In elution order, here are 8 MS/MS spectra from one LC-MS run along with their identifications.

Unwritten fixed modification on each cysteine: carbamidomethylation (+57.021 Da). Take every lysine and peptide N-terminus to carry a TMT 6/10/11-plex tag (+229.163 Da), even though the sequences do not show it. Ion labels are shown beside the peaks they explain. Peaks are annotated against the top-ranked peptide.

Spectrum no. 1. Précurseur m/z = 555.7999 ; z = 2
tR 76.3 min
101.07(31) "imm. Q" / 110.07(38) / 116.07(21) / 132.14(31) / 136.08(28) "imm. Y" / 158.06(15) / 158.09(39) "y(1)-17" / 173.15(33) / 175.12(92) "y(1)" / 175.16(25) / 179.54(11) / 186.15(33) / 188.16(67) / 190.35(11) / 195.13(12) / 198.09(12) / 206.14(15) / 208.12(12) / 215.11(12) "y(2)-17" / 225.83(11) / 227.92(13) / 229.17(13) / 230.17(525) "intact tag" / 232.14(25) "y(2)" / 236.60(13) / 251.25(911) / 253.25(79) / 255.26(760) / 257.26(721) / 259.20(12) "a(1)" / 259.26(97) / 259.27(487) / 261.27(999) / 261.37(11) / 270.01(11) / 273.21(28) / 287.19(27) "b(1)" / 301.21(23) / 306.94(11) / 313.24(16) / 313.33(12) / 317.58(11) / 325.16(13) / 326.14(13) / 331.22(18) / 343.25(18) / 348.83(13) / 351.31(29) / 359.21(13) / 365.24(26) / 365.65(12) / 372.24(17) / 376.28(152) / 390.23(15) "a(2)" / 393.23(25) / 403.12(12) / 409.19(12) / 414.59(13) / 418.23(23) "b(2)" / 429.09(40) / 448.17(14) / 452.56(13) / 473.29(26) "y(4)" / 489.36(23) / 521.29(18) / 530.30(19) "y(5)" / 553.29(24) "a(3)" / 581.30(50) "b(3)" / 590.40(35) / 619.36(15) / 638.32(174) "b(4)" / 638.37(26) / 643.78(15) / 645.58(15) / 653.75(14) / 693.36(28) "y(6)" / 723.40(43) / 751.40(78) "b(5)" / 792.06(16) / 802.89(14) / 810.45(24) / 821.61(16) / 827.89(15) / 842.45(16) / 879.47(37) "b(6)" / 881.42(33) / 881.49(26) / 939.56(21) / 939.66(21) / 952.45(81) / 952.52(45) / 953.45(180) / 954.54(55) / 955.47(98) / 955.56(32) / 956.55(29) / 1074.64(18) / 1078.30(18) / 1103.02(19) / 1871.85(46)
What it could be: {"GMYGLQGR": "very likely, 90%"}

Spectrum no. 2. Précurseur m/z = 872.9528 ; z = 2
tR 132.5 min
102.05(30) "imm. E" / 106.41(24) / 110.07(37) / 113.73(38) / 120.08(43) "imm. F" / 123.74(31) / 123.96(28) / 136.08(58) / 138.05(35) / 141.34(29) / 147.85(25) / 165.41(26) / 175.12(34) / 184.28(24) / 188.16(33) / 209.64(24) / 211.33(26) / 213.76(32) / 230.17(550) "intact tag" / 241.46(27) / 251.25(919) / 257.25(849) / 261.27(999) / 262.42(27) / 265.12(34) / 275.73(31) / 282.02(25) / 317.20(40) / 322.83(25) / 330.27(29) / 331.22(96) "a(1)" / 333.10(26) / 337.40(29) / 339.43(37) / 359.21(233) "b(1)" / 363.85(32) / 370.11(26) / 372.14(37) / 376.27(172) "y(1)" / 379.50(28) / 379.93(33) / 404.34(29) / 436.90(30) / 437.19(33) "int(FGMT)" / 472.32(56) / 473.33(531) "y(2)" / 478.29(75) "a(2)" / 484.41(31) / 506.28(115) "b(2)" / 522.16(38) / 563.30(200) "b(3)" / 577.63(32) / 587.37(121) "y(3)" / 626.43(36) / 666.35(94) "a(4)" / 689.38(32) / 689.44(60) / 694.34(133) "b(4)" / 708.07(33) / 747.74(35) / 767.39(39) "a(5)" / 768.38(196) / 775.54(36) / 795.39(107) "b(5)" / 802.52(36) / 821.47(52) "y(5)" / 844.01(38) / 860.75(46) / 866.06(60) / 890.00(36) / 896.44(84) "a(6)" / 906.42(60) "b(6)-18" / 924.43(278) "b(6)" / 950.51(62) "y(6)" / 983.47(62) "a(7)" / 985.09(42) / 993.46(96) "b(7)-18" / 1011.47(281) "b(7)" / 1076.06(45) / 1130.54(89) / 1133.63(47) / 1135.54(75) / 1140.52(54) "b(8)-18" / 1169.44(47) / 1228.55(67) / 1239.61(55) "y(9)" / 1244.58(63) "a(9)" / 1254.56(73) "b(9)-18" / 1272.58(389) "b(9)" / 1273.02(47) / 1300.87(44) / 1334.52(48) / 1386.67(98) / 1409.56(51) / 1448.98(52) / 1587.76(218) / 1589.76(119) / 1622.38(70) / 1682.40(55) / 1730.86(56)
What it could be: {"EFGMTESFNPK": "near certain, 99%"}

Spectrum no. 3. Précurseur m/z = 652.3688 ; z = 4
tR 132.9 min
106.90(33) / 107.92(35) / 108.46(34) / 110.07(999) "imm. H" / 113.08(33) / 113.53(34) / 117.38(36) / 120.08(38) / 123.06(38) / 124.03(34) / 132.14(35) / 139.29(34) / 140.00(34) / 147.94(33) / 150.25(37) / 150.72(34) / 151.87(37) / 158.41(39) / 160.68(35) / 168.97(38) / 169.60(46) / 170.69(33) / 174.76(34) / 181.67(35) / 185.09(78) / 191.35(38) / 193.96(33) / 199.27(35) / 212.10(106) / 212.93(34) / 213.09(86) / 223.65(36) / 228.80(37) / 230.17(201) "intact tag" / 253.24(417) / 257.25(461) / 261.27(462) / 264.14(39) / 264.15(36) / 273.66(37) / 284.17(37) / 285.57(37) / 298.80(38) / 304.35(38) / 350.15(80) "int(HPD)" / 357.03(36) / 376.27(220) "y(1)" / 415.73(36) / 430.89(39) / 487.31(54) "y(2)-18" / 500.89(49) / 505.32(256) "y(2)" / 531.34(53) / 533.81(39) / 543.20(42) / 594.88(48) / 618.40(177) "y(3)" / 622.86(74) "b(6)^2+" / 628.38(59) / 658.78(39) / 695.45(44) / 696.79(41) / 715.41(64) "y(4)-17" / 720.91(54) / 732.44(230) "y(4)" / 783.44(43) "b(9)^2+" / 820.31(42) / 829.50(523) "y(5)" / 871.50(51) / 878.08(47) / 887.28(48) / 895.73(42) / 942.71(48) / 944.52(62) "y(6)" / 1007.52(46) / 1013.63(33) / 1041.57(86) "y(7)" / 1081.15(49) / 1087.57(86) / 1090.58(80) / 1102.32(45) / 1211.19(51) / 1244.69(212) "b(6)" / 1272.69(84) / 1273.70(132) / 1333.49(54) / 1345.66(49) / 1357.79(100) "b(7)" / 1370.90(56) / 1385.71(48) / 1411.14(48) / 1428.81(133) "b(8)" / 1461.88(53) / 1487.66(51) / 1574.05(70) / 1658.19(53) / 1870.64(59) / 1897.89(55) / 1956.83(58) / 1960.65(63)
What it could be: {"WKELNDLAHPDPNLEK": "near certain, 99%"}
Protein match: Uncharacterized protein (MGAL_10B020840, A0A8B6FGP2)
Residues: 333-348

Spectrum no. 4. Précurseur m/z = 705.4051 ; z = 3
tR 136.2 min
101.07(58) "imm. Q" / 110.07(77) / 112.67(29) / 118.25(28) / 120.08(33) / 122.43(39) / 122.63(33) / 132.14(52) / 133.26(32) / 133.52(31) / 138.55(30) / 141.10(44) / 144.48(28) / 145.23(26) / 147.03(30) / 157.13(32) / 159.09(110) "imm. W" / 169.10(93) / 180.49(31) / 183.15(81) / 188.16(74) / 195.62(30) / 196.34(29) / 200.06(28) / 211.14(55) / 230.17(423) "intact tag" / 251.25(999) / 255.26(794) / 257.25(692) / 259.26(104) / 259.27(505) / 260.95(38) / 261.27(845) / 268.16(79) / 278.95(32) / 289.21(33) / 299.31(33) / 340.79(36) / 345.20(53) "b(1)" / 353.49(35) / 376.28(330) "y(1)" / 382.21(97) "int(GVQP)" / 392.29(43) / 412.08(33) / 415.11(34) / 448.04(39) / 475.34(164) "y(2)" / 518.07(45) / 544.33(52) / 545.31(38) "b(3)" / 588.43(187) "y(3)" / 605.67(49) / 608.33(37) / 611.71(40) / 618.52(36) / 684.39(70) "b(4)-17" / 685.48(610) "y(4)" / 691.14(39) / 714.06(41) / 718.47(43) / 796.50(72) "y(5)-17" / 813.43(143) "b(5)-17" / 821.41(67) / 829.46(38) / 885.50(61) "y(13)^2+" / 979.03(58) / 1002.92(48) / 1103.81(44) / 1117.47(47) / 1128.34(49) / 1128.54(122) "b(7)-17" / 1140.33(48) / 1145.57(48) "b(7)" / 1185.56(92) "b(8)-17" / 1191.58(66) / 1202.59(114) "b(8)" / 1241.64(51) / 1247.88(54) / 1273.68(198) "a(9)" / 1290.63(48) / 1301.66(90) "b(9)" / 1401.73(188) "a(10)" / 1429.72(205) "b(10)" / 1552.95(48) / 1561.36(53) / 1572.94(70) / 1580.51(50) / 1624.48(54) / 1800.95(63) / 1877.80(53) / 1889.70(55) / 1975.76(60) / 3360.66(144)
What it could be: {"DSIREWEGVQPLVK": "near certain, 99%"}
Protein match: EDR1/CTR1/ARMC3-like peptidase-like domain-containing protein (MGAL_10B053277, A0A8B6FWK6)
Residues: 393-406

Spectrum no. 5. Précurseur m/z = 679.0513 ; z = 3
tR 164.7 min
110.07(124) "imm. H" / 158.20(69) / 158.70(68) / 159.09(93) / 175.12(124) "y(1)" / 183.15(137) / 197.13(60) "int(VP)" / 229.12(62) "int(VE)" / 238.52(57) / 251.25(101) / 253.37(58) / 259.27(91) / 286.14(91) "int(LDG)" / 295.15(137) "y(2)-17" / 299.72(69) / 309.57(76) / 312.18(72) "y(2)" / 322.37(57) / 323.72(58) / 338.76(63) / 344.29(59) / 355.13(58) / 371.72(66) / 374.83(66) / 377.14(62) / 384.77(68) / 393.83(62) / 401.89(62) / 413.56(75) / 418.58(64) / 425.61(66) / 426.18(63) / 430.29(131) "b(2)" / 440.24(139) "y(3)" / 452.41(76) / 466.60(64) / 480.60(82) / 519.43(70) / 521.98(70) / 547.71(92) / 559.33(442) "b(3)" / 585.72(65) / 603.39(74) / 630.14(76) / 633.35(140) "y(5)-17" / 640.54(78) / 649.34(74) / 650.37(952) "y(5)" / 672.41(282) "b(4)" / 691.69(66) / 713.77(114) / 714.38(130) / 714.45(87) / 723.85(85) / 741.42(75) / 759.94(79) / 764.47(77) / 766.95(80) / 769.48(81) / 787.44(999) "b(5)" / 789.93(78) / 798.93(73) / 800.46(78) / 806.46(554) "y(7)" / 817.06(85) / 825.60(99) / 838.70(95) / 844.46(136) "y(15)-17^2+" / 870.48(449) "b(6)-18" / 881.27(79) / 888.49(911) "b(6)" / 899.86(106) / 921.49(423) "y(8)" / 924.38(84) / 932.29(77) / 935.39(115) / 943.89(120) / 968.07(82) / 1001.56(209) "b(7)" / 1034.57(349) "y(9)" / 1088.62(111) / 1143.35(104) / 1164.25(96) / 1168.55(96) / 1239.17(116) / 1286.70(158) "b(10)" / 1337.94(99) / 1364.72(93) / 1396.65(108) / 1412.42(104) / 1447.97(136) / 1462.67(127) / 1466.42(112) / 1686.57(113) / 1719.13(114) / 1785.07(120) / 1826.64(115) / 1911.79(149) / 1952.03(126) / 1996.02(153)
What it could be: {"TVELDTLLDGVPIQHR": "near certain, 99%"}
Protein match: Actin-modulator (MGAL_10B092197A, A0A8B6E885)
Residues: 113-128

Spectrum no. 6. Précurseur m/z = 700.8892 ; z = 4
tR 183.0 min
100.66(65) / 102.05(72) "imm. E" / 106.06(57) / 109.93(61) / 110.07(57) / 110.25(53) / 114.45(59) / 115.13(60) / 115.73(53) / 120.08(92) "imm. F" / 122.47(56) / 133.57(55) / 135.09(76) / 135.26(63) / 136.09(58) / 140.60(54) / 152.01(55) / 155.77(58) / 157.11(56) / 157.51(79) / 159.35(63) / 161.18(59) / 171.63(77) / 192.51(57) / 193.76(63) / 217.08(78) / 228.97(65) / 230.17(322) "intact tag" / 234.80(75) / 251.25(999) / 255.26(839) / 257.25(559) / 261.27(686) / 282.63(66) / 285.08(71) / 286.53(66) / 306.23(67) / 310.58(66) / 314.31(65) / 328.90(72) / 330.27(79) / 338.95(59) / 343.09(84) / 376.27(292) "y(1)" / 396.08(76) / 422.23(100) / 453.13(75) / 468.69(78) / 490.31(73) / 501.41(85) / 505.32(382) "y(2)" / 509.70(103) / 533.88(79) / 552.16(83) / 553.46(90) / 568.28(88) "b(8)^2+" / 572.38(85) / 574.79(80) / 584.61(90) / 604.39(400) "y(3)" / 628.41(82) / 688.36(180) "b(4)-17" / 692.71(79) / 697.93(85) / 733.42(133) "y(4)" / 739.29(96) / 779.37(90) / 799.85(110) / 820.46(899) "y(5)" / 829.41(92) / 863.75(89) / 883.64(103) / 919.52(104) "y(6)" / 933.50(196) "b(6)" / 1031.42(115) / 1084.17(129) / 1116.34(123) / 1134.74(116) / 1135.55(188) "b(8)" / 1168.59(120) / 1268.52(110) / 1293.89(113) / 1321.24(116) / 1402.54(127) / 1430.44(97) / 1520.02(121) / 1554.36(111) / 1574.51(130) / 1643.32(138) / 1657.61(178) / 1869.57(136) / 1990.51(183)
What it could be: {"RFDGIDSDFKELVSEVEK": "very likely, 90%"}

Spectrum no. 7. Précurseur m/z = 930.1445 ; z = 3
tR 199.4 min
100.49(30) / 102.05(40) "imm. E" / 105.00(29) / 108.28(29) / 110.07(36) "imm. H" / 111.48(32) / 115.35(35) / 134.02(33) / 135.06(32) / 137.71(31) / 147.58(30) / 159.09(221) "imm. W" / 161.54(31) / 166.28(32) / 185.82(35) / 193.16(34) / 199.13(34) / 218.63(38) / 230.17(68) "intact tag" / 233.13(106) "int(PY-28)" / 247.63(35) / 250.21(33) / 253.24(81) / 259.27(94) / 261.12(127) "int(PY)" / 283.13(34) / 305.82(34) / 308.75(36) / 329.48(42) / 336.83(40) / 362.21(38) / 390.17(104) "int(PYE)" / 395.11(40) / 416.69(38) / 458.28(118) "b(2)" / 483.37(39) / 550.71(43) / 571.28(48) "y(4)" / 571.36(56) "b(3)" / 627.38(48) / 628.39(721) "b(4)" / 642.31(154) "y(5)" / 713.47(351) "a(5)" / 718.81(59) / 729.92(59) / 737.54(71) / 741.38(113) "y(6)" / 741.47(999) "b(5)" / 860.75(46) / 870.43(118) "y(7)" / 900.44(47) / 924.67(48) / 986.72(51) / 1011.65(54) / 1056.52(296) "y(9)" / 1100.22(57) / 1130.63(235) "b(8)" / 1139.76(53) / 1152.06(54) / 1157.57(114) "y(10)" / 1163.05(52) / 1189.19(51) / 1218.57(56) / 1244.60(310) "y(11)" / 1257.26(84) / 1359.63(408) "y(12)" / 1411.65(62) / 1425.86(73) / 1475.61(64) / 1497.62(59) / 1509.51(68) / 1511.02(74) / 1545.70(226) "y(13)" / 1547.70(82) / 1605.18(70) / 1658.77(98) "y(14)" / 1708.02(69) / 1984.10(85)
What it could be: {"VELGIPYELWDSTSVEVAHMQR": "near certain, 99%"}

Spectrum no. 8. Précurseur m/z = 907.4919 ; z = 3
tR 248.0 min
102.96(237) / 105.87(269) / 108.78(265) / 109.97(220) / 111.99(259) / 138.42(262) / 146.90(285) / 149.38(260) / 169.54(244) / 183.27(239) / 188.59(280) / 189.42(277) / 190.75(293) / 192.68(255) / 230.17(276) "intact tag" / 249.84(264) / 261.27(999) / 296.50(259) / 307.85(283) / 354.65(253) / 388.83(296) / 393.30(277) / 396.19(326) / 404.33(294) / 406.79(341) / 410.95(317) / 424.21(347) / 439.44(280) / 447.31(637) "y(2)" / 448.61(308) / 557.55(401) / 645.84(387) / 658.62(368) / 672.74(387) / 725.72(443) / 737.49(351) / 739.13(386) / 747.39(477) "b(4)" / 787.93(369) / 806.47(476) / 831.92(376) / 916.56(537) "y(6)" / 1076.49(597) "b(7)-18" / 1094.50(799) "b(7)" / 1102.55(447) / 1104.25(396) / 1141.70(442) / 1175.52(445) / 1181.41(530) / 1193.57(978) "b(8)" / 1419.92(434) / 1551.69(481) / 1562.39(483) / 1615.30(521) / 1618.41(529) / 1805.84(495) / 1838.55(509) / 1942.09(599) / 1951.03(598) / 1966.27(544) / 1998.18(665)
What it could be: {"LQM[+15.9949]EMDTVLQELQILQDAK": "very likely, 85%", "anything else": "long shot, 15%"}

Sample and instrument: Sample origin: Mytilus galloprovincialis. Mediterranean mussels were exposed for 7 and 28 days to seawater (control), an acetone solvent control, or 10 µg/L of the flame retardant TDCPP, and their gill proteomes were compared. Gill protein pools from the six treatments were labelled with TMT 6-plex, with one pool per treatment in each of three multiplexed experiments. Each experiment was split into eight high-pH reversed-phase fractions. Sample conditions: run type: fraction series; material: gills; mixed conditions: control, solvent control (acetone) and TDCPP 10 µg/L at 7 and 28 days; extract: high pH reversed-phase peptide fraction; fraction: fraction 5. The proteins were cleaved with trypsin. Mass spectrometer used: LTQ Orbitrap Elite.